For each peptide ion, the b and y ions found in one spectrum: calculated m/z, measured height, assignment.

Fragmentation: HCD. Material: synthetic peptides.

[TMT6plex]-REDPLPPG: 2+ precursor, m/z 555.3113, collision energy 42
173.092 ... 87 (y2)
270.145 ... 100 (y3)
364.200 ... 24 (b4^2)
386.271 ... 10 (b1)
420.742 ... 18 (b5^2)
469.269 ... 15 (b6^2)
515.314 ... 7 (b2)
595.309 ... 1 (y6)
630.341 ... 74 (b3)
727.394 ... 8 (b4)
840.478 ... 17 (b5)

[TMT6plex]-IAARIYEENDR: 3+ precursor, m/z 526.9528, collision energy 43
175.119 ... 100 (y1)
290.146 ... 6 (y2)
321.218 ... 24 (b4^2)
343.254 ... 25 (b1)
377.760 ... 2 (b5^2)
404.189 ... 20 (y3)
414.291 ... 36 (b2)
459.292 ... 10 (b6^2)
485.328 ... 23 (b3)
523.813 ... 16 (b7^2)
533.231 ... 22 (y4)
588.335 ... 12 (b8^2)
618.802 ... 9 (y10^2)
645.356 ... 8 (b9^2)
662.274 ... 20 (y5)
702.870 ... 17 (b10^2)
825.337 ... 29 (y6)
938.421 ... 11 (y7)

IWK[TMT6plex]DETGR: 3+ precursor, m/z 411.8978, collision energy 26
175.119 ... 8 (y1)
232.140 ... 2 (y2)
300.171 ... 6 (b2)
329.218 ... 2 (b3^2)
333.188 ... 12 (y3)
386.731 ... 2 (b4^2)
462.231 ... 10 (y4)
467.761 ... 100 (y6^2)
560.801 ... 75 (y7^2)
577.258 ... 17 (y5)

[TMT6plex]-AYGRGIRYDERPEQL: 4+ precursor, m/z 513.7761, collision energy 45
132.102 ... 30 (y1)
260.160 ... 3 (y2)
301.207 ... 63 (b1)
335.205 ... 16 (b7^3)
339.200 ... 20 (b4^2)
367.711 ... 8 (b5^2)
389.559 ... 3 (b8^3)
424.253 ... 12 (b6^2)
427.902 ... 100 (b9^3)
464.271 ... 27 (b2)
470.916 ... 29 (b10^3)
486.256 ... 9 (y4)
511.271 ... 5 (y12^3)
521.292 ... 19 (b3)
530.278 ... 7 (y13^3)
583.835 ... 5 (b8^2)
584.632 ... 7 (y14^3)
598.315 ... 11 (b13^3)
603.299 ... 4 (y9^2)
641.349 ... 14 (b9^2)
642.357 ... 8 (y5)
688.352 ... 8 (y11^2)
705.870 ... 21 (b10^2)
771.400 ... 19 (y6)
1049.490 ... 3 (y8)

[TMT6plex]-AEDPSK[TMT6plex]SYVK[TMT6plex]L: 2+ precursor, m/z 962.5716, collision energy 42
301.207 ... 19 (b1)
430.250 ... 21 (b2)
489.360 ... 22 (y2)
543.813 ... 2 (b6^2)
545.277 ... 100 (b3)
587.329 ... 2 (b7^2)
588.428 ... 12 (y3)
641.910 ... 2 (y7^2)
642.330 ... 2 (b4)
668.861 ... 3 (b8^2)
690.437 ... 30 (y8^2)
729.362 ... 4 (b5)
747.950 ... 1 (y9^2)
751.492 ... 9 (y4)
838.524 ... 10 (y5)
897.024 ... 2 (b10^2)
1086.620 ... 5 (b6)
1173.652 ... 3 (b7)
1195.781 ... 2 (y6)
1282.813 ... 2 (y7)
1336.715 ... 4 (b8)
1379.866 ... 14 (y8)
1435.783 ... 3 (b9)
1623.936 ... 1 (y10)

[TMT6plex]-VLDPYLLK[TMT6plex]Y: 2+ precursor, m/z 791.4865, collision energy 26
329.239 ... 15 (b1)
442.323 ... 10 (b2)
539.339 ... 8 (y2)
557.350 ... 100 (b3)
652.423 ... 6 (y3)
700.950 ... 27 (b8^2)
765.507 ... 4 (y4)
817.466 ... 3 (b5)
928.570 ... 1 (y5)
930.550 ... 4 (b6)
1025.623 ... 88 (y6)
1043.634 ... 4 (b7)
1140.650 ... 10 (y7)
1253.734 ... 14 (y8)

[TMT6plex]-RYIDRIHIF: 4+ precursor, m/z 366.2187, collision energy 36
166.086 ... 61 (y1)
193.639 ... 19 (b1^2)
275.171 ... 6 (b2^2)
279.170 ... 3 (y2)
311.854 ... 79 (b5^3)
331.713 ... 9 (b3^2)
389.226 ... 100 (b4^2)
395.235 ... 16 (b7^3)
467.277 ... 36 (b5^2)
523.819 ... 42 (b6^2)
549.335 ... 6 (b2)
592.349 ... 7 (b7^2)
662.419 ... 5 (b3)
777.446 ... 37 (b4)
1046.631 ... 4 (b6)

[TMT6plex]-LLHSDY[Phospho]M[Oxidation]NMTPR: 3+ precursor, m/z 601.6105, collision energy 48
175.119 ... 21 (y1)
272.172 ... 43 (y2)
297.202 ... 24 (b3^2)
340.718 ... 12 (b4^2)
343.254 ... 98 (b1)
373.219 ... 7 (y3)
398.232 ... 47 (b5^2)
456.338 ... 100 (b2)
519.747 ... 16 (b6^2)
593.397 ... 7 (b3)
680.429 ... 1 (b4)
795.456 ... 4 (b5)

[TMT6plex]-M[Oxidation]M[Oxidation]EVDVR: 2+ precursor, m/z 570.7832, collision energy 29
175.119 ... 3 (y1)
274.187 ... 100 (y2)
488.283 ... 1 (y4)
653.284 ... 1 (b3)
867.379 ... 24 (b5)